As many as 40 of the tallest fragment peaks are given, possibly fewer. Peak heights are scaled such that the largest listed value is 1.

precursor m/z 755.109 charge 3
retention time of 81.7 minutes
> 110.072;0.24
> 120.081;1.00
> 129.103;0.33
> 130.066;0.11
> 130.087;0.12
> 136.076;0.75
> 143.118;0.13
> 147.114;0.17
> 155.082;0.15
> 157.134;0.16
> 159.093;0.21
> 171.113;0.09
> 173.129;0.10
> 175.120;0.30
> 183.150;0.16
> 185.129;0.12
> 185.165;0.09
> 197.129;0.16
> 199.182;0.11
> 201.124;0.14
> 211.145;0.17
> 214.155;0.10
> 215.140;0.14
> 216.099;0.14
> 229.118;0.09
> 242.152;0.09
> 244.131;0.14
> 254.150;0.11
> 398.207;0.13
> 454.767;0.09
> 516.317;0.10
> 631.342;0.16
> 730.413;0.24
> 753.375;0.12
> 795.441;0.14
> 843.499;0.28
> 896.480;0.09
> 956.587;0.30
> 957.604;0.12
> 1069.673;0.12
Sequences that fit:
#1 QIVNSGPVIASQLLLVDEVIR (strong)
Formula: C101H175N27O31; Calculated mass: 2262.2947 Da; Order not shown by the fragments: Q1-I2, V3-V8, I9-Q12, E18-I20
Assigned peaks:
  175.120 y1
  516.317 y4
  631.342 y5
  730.413 y6
  843.499 y7
  956.587 y8
  1069.673 y9
  242.152 b2
  795.441 b8
  214.155 a2
  254.150 internal GPV

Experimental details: Proteolytic enzyme: trypsin. Fragmentation was carried out by HCD.